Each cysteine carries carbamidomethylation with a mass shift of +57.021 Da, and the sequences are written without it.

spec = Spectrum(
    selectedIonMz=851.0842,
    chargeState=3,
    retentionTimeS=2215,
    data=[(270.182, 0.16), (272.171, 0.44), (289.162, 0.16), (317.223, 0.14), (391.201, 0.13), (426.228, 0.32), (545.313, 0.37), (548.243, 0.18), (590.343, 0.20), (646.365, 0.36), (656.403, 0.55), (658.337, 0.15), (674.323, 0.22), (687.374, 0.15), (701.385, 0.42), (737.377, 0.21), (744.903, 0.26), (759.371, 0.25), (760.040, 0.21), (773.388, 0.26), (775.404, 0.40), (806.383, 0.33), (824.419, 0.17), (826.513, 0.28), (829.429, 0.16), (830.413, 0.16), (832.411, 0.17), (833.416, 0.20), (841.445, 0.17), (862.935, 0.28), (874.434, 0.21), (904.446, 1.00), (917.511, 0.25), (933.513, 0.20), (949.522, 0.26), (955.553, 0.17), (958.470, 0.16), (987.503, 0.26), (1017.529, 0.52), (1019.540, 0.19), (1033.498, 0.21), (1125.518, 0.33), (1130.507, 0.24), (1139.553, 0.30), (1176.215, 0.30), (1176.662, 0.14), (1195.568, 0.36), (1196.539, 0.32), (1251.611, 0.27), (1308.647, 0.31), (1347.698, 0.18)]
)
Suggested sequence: GLVEQM[Oxidation]VNDQLGSFLEETPMVAK - very strong, 99%
Modifications: oxidation on M6
Calculated mass: 2550.2346 Da
Precursor error: -1.5 ppm
Share of listed intensity explained: 31%
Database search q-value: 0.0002
Protein match: DNA gyrase subunit B (gyrB, O33367)
Taxon: Myxococcus xanthus
Fragment assignments: b3 at 270.182; y3 at 317.223; y5 at 545.313; y6 at 646.365; b6 at 674.323; b7 at 773.388; y7 at 775.404; y8 at 904.446; y9 at 1017.529; b10 at 1130.507; y11 at 1251.611; y12 at 1308.647

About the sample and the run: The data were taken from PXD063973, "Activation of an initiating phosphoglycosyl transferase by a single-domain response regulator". Derived from Myxococcus xanthus DK 1622. The study asks how the phosphorylated single-domain response regulator EpsW activates exopolysaccharide biosynthesis in Myxococcus xanthus. It compares whole-cell proteomes of an epsW deletion mutant and wild type, and uses MiniTurbo proximity labelling (mTurbo-EpsW versus an sfGFP-mTurbo control) in wild type, difE and difD difG mutant backgrounds to find EpsW interaction partners. Recorded for this sample: strain: DK1622 background; material: cells. Peptides were generated by digestion with trypsin. Fragmentation was carried out by HCD, with Orbitrap Exploris 480 as the instrument.